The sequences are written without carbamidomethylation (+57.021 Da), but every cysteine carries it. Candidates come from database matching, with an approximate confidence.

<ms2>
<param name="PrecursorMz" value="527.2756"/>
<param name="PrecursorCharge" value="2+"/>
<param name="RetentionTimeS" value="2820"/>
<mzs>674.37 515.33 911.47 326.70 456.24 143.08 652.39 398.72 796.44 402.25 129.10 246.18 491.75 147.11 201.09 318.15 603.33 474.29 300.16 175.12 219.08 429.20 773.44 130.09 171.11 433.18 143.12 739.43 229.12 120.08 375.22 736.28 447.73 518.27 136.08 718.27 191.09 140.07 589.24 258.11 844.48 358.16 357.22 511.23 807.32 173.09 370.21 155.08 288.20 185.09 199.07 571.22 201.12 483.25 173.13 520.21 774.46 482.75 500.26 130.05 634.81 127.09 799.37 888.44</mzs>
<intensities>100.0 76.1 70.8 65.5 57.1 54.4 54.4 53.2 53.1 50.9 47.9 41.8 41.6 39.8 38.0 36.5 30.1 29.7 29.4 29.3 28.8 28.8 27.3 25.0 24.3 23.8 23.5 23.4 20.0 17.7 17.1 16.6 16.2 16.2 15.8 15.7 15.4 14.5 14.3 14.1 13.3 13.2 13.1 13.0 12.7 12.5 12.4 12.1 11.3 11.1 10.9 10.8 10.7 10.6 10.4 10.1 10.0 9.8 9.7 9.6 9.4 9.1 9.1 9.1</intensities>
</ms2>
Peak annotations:
y1 +R 175.12
y2 +I 288.20
y3 +N 402.25
y4 +I 515.33
y5 +H 652.39
y5 2+ 326.70
y6 +S 739.43
y6 2+ 370.21
y7 +G 796.44
y7 2+ 398.72
y8 +D 911.47
y8 2+ 456.24
y9 2+ +A 491.75
b2 +AA 143.08
b3 +D 258.11
y9-H2O 2+ 482.75
prec-H2O 2+ 518.27
y9-H2O 2+ isotope 483.25
Peptide candidates:
1. AADGSHINIR	confident, 99%
Molecular formula: C43H72N16O15
Monoisotopic mass: 1052.5363 Da
Explained intensity: 42%
Cleavages seen: 9 of 9
Neutral mass: 1052.537 Da
Termini: one end was not made by the enzyme
Order not shown by the fragments: none

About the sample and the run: The enzyme used for digestion was trypsin. What were the spectra measured on? Q Exactive HF.